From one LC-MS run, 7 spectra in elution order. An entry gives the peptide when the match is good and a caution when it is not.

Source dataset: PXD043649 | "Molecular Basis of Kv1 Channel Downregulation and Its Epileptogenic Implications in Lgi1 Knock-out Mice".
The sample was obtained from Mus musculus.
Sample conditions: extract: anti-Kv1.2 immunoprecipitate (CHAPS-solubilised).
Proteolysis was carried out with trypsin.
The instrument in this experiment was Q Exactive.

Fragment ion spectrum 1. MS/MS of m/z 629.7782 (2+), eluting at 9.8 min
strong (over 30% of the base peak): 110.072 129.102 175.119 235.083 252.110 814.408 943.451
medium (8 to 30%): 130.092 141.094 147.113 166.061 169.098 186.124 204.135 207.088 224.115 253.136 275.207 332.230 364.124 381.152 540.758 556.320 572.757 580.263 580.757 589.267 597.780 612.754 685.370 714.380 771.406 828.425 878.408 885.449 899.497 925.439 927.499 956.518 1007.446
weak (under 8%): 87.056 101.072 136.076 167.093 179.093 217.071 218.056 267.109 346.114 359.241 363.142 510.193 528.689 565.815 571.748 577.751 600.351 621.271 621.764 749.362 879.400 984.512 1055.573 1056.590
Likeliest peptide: NHEEEM[Oxidation]NALR [high, 99%]
Fragment matches:
| m/z | ion |
|---|---|
| 175.119 | y(1) |
| 359.241 | y(3) |
| 749.362 | y(6) |
| 878.408 | y(7) |
| 1007.446 | y(8) |
| 572.757 | y(9)(2+) |
| 252.110 | b(2) |
| 381.152 | b(3) |
| 510.193 | b(4) |
| 556.320 | y(5)-CH4SO |
| 814.408 | y(7)-CH4SO |
| 943.451 | y(8)-CH4SO |
| 540.758 | y(9)-CH4SO(2+) |
| 235.083 | b(2)-NH3 |
| 363.142 | b(3)-H2O |
| 364.124 | b(3)-NH3 |
| 87.056 | a(1) |
| 224.115 | a(2) |
| 597.780 | parent-CH4SO(2+) |
| 621.271 | parent-NH3(2+) |
| 267.109 | internal HE |
| 110.072 | imm H |

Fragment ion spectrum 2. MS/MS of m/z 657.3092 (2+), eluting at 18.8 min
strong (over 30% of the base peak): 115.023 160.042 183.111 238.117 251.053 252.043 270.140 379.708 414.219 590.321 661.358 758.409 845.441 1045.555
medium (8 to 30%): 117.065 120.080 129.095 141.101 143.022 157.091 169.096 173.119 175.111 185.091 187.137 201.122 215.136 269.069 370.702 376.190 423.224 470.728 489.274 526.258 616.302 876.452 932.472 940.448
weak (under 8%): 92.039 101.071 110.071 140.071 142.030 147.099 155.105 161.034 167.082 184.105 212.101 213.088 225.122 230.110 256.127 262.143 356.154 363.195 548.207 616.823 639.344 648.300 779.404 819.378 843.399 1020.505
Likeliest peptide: QTGSPGM[Oxidation]IYSTR [fairly high, 90%]
Fragment matches:
| m/z | ion |
|---|---|
| 363.195 | y(3) |
| 526.258 | y(4) |
| 639.344 | y(5) |
| 843.399 | y(7) |
| 940.448 | y(8) |
| 470.728 | y(8)(2+) |
| 230.110 | b(2) |
| 779.404 | y(7)-CH4SO |
| 876.452 | y(8)-CH4SO |
| 1020.505 | y(10)-CH4SO |
| 212.101 | b(2)-H2O |
| 213.088 | b(2)-NH3 |
| 356.154 | b(4)-H2O |
| 101.071 | a(1) |
| 648.300 | parent-H2O(2+) |

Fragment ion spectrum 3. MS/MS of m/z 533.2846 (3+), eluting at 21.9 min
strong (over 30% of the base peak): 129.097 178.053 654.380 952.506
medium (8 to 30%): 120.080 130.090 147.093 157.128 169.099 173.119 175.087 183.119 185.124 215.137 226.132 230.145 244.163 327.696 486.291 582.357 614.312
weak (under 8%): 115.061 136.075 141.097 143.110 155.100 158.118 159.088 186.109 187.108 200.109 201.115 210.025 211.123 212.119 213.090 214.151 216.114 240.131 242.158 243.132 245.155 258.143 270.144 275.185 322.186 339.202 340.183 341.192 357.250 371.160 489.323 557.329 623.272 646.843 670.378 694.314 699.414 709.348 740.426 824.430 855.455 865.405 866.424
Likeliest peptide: SSIETKPDASPQLPK [fairly high, 90%]
Fragment matches:
| m/z | ion |
|---|---|
| 244.163 | y(2) |
| 357.250 | y(3) |
| 582.357 | y(5) |
| 740.426 | y(7) |
| 855.455 | y(8) |
| 952.506 | y(9) |
| 646.843 | y(12)-H2O(2+) |
| 270.144 | b(3)-H2O |

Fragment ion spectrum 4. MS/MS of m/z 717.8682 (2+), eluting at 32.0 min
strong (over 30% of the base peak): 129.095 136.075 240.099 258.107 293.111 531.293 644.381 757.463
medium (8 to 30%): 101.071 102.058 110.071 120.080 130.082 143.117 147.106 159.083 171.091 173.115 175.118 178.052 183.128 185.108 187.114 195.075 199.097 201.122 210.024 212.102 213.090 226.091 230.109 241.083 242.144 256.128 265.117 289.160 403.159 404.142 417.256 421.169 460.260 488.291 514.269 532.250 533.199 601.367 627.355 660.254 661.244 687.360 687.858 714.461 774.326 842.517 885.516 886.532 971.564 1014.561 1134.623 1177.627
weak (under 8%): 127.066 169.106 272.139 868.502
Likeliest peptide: unassigned

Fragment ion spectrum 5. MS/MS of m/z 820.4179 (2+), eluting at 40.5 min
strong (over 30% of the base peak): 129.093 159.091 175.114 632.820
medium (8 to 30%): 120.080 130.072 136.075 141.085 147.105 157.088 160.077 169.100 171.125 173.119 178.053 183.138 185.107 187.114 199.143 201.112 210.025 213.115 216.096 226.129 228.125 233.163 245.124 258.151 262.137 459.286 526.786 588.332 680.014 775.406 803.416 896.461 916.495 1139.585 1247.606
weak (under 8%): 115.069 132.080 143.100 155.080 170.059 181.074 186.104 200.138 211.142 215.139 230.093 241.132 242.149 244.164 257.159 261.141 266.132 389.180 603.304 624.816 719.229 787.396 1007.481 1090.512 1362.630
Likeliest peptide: IFDPDRYQMVISR [fairly high, 90%]
Fragment matches:
| m/z | ion |
|---|---|
| 896.461 | y(7) |
| 526.786 | y(8)(2+) |
| 632.820 | y(10)(2+) |
| 245.124 | y(2)-NH3 |
| 1362.630 | y(11)-NH3 |
| 1247.606 | b(10)-H2O |
| 233.163 | a(2) |
| 120.080 | imm F |
| 136.075 | imm Y |

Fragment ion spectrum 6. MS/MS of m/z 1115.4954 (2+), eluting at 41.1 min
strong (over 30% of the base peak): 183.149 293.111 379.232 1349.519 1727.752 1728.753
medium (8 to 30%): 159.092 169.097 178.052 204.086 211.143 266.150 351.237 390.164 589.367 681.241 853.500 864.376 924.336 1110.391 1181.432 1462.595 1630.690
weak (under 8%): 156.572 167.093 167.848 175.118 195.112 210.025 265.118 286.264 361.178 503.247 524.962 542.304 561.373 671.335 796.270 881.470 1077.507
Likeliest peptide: YEPLPPALPAAGEQDC[Carbamidomethyl]C[Carbamidomethyl]GER [high, 99%]
Fragment matches:
| m/z | ion |
|---|---|
| 175.118 | y(1) |
| 361.178 | y(3) |
| 681.241 | y(5) |
| 796.270 | y(6) |
| 924.336 | y(7) |
| 1110.391 | y(9) |
| 1181.432 | y(10) |
| 1349.519 | y(12) |
| 1462.595 | y(13) |
| 1630.690 | y(15) |
| 1727.752 | y(16) |
| 864.376 | y(16)(2+) |
| 293.111 | b(2) |
| 390.164 | b(3) |
| 503.247 | b(4) |
| 881.470 | b(8) |
| 265.118 | a(2) |
| 169.097 | internal PA |
| 183.149 | internal PL-CO |
| 195.112 | internal PP |
| 211.143 | internal PL |
| 266.150 | internal PPA |
| 379.232 | internal LPPA |
| 589.367 | internal PLPPAL |
| 1728.753 | y(16) M+1 |

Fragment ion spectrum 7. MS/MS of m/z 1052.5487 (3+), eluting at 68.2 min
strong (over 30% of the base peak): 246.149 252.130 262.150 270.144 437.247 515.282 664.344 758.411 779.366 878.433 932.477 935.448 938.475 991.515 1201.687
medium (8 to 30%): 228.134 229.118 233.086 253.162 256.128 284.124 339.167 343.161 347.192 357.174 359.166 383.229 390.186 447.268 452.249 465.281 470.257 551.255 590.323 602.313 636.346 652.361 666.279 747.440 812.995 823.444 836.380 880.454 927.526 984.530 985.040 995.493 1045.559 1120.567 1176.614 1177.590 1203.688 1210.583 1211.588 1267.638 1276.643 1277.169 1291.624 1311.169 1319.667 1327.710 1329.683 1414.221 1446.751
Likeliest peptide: not identified